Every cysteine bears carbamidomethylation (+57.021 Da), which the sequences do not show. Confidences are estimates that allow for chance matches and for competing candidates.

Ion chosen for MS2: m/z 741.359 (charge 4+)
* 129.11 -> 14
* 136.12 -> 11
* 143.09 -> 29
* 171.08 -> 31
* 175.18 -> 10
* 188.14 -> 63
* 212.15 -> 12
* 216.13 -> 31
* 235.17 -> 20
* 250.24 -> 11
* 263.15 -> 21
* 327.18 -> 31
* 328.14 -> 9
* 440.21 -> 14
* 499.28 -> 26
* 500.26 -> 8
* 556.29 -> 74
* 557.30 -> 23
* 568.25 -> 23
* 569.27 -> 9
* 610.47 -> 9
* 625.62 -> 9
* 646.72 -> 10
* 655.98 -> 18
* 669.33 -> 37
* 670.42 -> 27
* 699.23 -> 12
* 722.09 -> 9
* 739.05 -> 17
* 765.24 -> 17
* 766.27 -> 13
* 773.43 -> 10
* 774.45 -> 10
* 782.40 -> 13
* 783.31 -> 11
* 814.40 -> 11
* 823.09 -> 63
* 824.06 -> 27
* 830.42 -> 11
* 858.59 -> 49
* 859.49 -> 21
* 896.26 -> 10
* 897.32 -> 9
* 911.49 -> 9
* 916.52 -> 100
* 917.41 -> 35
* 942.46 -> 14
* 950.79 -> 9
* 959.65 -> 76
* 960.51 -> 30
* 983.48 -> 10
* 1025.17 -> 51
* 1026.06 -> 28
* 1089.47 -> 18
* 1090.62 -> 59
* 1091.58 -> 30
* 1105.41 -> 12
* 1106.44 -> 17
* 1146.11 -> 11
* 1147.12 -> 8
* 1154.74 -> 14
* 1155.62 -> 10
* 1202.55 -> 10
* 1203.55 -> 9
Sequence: NTPNDLQMMSDAPAHHLFCLLGPVQR
How sure: firm, 99%
Modifications: only the fixed ones; Calculated monoisotopic mass: 2961.4048 Da; Share of listed intensity explained: 47%; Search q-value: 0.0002; From protein: RNA cytidine acetyltransferase (l(1)G0020, Q9W3C1); Residues the ladder does not order: N1-T2, P3-L6, S10-D11, P13-A14, P23-Q25
Fragment annotation:
175.18: y1
188.14: a2
216.13: b2
250.24: y4^2+
499.28: y4
500.26: y4 isotope
556.29: y5
557.30: y5 isotope
669.33: y6
699.23: b13-H2O^2+
739.05: y12^2+
782.40: y7
823.09: y14^2+
858.59: y15^2+
942.46: y8
959.65: y17^2+
1025.17: y18^2+
1089.47: y9
1090.62: y19^2+
1154.74: y20^2+
1202.55: y10
1203.55: y10 isotope

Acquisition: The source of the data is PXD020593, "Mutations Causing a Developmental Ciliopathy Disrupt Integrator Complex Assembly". Species listed for the study: Drosophila melanogaster and Homo sapiens. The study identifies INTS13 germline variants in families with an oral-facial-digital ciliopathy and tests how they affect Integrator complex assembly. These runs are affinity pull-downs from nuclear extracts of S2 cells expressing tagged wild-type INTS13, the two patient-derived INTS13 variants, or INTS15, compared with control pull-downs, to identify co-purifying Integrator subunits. Enzyme used for proteolysis: trypsin. The mass spectrometer was Orbitrap Fusion. Low-resolution MS/MS; allow 0.5 m/z on fragment masses.